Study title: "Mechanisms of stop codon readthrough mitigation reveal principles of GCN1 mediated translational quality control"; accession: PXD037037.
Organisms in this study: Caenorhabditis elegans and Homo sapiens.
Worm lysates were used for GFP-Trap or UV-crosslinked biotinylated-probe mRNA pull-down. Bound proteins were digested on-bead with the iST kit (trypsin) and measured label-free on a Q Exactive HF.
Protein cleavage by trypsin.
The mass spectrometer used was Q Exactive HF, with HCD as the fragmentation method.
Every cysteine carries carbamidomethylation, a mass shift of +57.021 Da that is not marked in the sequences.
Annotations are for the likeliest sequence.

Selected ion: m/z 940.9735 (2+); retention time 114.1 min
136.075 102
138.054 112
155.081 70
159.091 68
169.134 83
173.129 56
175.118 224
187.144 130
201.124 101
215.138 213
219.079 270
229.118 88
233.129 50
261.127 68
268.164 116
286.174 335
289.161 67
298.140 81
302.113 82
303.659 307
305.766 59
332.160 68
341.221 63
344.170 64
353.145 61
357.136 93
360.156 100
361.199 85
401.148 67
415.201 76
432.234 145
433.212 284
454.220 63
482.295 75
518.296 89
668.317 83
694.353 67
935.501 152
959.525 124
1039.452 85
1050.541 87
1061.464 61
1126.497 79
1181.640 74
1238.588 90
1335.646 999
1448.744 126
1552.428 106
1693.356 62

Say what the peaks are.
- 175.12: y_1 +R
- 361.20: y_2 +W
- 432.23: y_3 +A
- 935.50: y_7
- 1050.54: y_8 +D
- 1238.59: y_10 +GM
- 1335.65: y_11 +P
- 668.32: y_11 2+
- 1448.74: y_12 +L
- 215.14: b_2 +TL
- 286.17: b_3 +A
- 433.21: b_4 +M(+15.99)
- 344.17: y_2-NH3
- 268.16: b_3-H2O
- 415.20: b_4-H2O
- 482.30: b_5-CH4SO
- 187.14: a_2
- 155.08: internal-PG
- 201.12: internal-DL-CO
- 219.08: internal-AM(+15.99)
- 229.12: internal-DL
- 233.13: internal-M(+15.99)L-CO
- 261.13: internal-M(+15.99)L
- 332.16: internal-LAM(+15.99)
- 360.16: internal-MDL
- 401.15: internal-PGMD
- 136.08: imm(Y)
- 159.09: imm(W)

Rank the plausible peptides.
TLAM(+15.99)LPGMDLQYVAWR, 0.99